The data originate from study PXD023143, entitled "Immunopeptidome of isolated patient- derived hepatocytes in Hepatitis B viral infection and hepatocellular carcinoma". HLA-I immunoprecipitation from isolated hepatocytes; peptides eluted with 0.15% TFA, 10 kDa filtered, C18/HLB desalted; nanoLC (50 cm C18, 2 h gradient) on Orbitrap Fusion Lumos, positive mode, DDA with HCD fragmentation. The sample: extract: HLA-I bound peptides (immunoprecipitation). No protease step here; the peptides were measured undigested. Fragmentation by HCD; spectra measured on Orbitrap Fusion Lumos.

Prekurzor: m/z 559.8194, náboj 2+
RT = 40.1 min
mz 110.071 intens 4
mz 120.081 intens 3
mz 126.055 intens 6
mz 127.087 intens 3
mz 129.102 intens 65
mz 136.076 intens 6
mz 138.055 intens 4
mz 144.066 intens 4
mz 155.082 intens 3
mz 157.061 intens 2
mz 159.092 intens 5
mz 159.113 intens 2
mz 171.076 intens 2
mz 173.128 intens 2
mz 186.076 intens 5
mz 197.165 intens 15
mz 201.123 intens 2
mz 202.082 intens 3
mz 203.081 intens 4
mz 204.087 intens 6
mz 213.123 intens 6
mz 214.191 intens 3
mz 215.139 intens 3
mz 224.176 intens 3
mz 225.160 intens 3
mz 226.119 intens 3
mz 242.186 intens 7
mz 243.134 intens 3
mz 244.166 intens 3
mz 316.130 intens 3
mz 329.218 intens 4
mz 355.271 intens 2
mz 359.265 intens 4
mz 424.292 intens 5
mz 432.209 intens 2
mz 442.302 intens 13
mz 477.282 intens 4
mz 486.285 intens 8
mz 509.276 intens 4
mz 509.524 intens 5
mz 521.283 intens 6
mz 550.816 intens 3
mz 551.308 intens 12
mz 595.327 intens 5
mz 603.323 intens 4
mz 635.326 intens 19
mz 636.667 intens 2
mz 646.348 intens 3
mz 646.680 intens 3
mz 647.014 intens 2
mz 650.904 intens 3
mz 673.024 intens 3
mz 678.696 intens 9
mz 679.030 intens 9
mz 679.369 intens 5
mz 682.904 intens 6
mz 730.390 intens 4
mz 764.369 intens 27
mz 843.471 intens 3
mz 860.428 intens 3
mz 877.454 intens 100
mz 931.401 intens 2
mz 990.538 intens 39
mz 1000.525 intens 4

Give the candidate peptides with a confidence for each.
KILENAQRF - very high

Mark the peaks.
521.28 [y4], 635.33 [y5], 764.37 [y6], 877.45 [y7], 990.54 [y8], 242.19 [b2], 355.27 [b3], 477.28 [b8 2+], 860.43 [y7-NH3], 224.18 [b2-H2O], 225.16 [b2-NH3], 214.19 [a2], 550.82 [precursor-H2O 2+], 551.31 [precursor-NH3 2+], 215.14 [internal LE-CO], 243.13 [internal LE], 120.08 [immonium F]

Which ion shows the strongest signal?
The ion at m/z 877.454 is y7, corresponding to the last 7 residues (LENAQRF), charge 1+.

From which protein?
Signal transducer and activator of transcription 1-alpha/beta (STAT1, P42224), residues 114 to 122.